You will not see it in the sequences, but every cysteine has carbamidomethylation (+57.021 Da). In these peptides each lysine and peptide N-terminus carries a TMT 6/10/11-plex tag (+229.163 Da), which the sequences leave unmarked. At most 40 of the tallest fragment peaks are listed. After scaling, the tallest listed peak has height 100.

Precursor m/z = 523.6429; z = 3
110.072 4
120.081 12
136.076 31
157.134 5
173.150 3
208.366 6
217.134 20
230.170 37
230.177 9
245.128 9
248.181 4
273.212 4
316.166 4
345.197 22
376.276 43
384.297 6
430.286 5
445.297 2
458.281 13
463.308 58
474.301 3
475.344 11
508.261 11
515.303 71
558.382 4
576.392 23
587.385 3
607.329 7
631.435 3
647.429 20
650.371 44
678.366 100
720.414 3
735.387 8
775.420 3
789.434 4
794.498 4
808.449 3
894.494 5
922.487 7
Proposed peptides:
- DLGYPFALSK [almost certain]
PTMs: only the fixed ones; Elemental formula: C69[13C]8H119N13[15N]2O19; Theoretical neutral mass: 1567.9016 Da; Matched intensity: 85%; Bond coverage: 9 of 9; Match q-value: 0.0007; Residues the ladder does not order: none
Interpreted peaks:
110.072 4 none
120.081 12 immonium F
136.076 31 immonium Y
157.134 5 none
173.150 3 none
208.366 6 none
217.134 20 internal PF-CO
230.170 37 whole tag
230.177 9 none
245.128 9 internal PF
248.181 4 none
273.212 4 none
316.166 4 internal PFA
345.197 22 b1
376.276 43 y1
384.297 6 none
430.286 5 a2
445.297 2 y2-H2O
458.281 13 b2
463.308 58 y2
474.301 3 none
475.344 11 none
508.261 11 none
515.303 71 b3
558.382 4 y3-H2O
576.392 23 y3
587.385 3 none
607.329 7 none
631.435 3 none
647.429 20 y4
650.371 44 a4
678.366 100 b4
720.414 3 none
735.387 8 none
775.420 3 b5
789.434 4 none
794.498 4 y5
808.449 3 none
894.494 5 a6
922.487 7 b6

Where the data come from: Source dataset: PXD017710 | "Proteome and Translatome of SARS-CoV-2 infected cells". The origin of the sample is Homo sapiens. Sample details: run type: fraction series; material: cells; fraction: 6. For digestion, trypsin was used. Instrument and fragmentation method: Q Exactive HF, HCD.